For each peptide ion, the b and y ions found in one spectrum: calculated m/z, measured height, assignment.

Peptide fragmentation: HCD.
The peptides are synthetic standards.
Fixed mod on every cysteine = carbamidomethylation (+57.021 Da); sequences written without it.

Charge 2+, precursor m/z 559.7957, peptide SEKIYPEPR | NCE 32
• 175.119|4 <y1>
• 217.082|8 <b2>
• 249.637|1 <y4^2>
• 272.172|67 <y2>
• 331.169|1 <y5^2>
• 345.177|15 <b3>
• 401.214|2 <y3>
• 424.213|1 <b7^2>
• 451.758|26 <y7^2>
• 458.261|37 <b4>
• 498.267|61 <y4>
• 516.280|2 <y8^2>
• 621.324|11 <b5>
• 661.330|100 <y5>
• 718.377|1 <b6>
• 774.414|59 <y6>
• 847.420|4 <b7>
• 902.509|11 <y7>
• 1031.552|1 <y8>

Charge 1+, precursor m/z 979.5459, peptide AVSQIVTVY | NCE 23
• 171.113|3 <b2>
• 258.145|1 <b3>
• 281.150|2 <y2>
• 382.197|3 <y3>
• 386.203|28 <b4>
• 481.266|21 <y4>
• 499.287|99 <b5>
• 594.350|4 <y5>
• 598.356|100 <b6>
• 699.404|88 <b7>
• 722.408|2 <y6>
• 798.472|83 <b8>
• 809.440|2 <y7>

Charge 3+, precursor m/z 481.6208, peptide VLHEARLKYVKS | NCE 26
• 106.050|14 <y1>
• 213.160|47 <b2>
• 234.145|18 <y2>
• 248.642|1 <y4^2>
• 312.689|1 <y5^2>
• 333.213|3 <y3>
• 350.219|20 <b3>
• 353.703|4 <b6^2>
• 369.231|1 <y6^2>
• 410.245|3 <b7^2>
• 447.282|17 <y7^2>
• 474.293|4 <b8^2>
• 479.261|5 <b4>
• 482.801|14 <y8^2>
• 496.277|2 <y4>
• 547.322|21 <y9^2>
• 550.298|1 <b5>
• 555.825|5 <b9^2>
• 605.359|11 <b10^2>
• 615.851|100 <y10^2>
• 624.372|1 <y5>
• 669.406|8 <b11^2>
• 672.393|18 <y11^2>
• 737.456|1 <y6>
• 947.578|1 <b8>
• 964.594|1 <y8>

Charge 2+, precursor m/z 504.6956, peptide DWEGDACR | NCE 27
• 175.119|3 <y1>
• 302.114|41 <b2>
• 335.150|4 <y2>
• 354.142|1 <y6^2>
• 406.187|17 <y3>
• 431.156|4 <b3>
• 447.182|2 <y7^2>
• 488.178|1 <b4>
• 521.214|7 <y4>
• 578.235|74 <y5>
• 707.278|100 <y6>

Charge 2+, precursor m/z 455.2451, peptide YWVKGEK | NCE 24
• 147.113|35 <y1>
• 333.177|11 <y3>
• 350.150|44 <b2>
• 373.713|18 <y6^2>
• 449.218|5 <b3>
• 461.272|17 <y4>
• 560.340|100 <y5>
• 577.313|5 <b4>
• 746.420|26 <y6>
• 763.377|10 <b6>

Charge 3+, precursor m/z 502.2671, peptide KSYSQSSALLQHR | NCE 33
• 175.119|46 <y1>
• 216.134|13 <b2>
• 277.164|17 <y4^2>
• 312.178|38 <y2>
• 333.706|17 <y5^2>
• 369.224|7 <y6^2>
• 379.198|9 <b3>
• 440.236|90 <y3>
• 520.286|8 <y9^2>
• 553.320|100 <y4>
• 563.802|16 <y10^2>
• 594.288|10 <b5>
• 645.333|11 <y11^2>
• 666.405|51 <y5>
• 681.320|10 <b6>
• 688.849|16 <y12^2>
• 737.442|34 <y6>
• 768.352|14 <b7>
• 824.474|23 <y7>
• 839.389|40 <b8>
• 911.506|18 <y8>
• 952.473|18 <b9>

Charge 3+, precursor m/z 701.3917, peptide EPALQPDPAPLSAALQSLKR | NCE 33
• 175.119|22 <y1>
• 227.103|8 <b2>
• 298.140|8 <b3>
• 303.214|5 <y2>
• 372.740|3 <y6^2>
• 411.224|8 <b4>
• 487.293|9 <y9^2>
• 503.330|12 <y4>
• 539.282|18 <b5>
• 592.362|75 <y11^2>
• 627.880|4 <y12^2>
• 631.389|19 <y5>
• 676.406|100 <y13^2>
• 733.920|12 <y14^2>
• 744.473|16 <y6>
• 751.362|11 <b7>
• 782.446|88 <y15^2>
• 815.510|23 <y7>
• 846.476|4 <y16^2>
• 886.547|17 <y8>
• 919.452|24 <b9>
• 973.579|38 <y9>
• 1086.663|11 <y10>
• 1183.716|64 <y11>
• 1216.621|4 <b12>
• 1254.753|4 <y12>
• 1351.806|7 <y13>

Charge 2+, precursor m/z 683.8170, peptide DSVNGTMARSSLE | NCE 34
• 148.060|95 <y1>
• 203.066|50 <b2>
• 261.145|24 <y2>
• 302.135|10 <b3>
• 416.178|4 <b4>
• 473.199|8 <b5>
• 591.310|28 <y5>
• 610.290|11 <b12^2>
• 626.304|5 <y12^2>
• 662.347|50 <y6>
• 793.387|60 <y7>
• 894.435|37 <y8>
• 932.425|6 <b9>
• 951.456|76 <y9>
• 1065.499|100 <y10>
• 1106.490|11 <b11>
• 1164.568|7 <y11>
• 1219.574|5 <b12>

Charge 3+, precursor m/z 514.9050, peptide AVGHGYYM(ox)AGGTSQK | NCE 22
• 147.113|5 <y1>
• 171.113|8 <b2>
• 289.151|2 <y6^2>
• 324.669|13 <y7^2>
• 362.203|5 <y3>
• 365.193|1 <b4>
• 374.674|7 <b7^2>
• 398.187|22 <y8^2>
• 448.192|100 <b8^2>
• 463.251|5 <y4>
• 479.719|12 <y9^2>
• 483.711|41 <b9^2>
• 512.221|16 <b10^2>
• 520.273|33 <y5>
• 540.732|2 <b11^2>
• 577.294|80 <y6>
• 585.278|8 <b6>
• 591.256|2 <b12^2>
• 648.331|86 <y7>
• 686.801|18 <y13^2>
• 736.335|3 <y14^2>
• 748.341|23 <b7>
• 795.367|4 <y8>
• 895.377|11 <b8>
• 966.414|3 <b9>

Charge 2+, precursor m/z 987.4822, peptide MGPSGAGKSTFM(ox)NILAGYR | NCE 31
• 175.119|46 <y1>
• 395.204|40 <y3>
• 466.241|60 <y4>
• 501.213|19 <b6>
• 579.325|35 <y5>
• 686.329|18 <b8>
• 737.380|9 <y13^2>
• 773.361|10 <b9>
• 801.409|13 <y15^2>
• 806.452|13 <y7>
• 893.451|100 <y17^2>
• 921.962|46 <y18^2>
• 1100.556|16 <y9>
• 1201.603|32 <y10>
• 1288.635|79 <y11>
• 1473.752|42 <y13>

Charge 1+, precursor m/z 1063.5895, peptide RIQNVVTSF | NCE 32
• 270.192|29 <b2>
• 398.251|59 <b3>
• 512.294|67 <b4>
• 611.362|44 <b5>
• 710.431|43 <b6>
• 811.478|44 <b7>
• 898.510|100 <b8>

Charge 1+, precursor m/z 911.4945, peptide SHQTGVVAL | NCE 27
• 225.098|24 <b2>
• 353.157|39 <b3>
• 454.204|18 <b4>
• 511.226|25 <b5>
• 610.294|100 <b6>
• 687.404|12 <y7>
• 709.363|93 <b7>
• 780.400|53 <b8>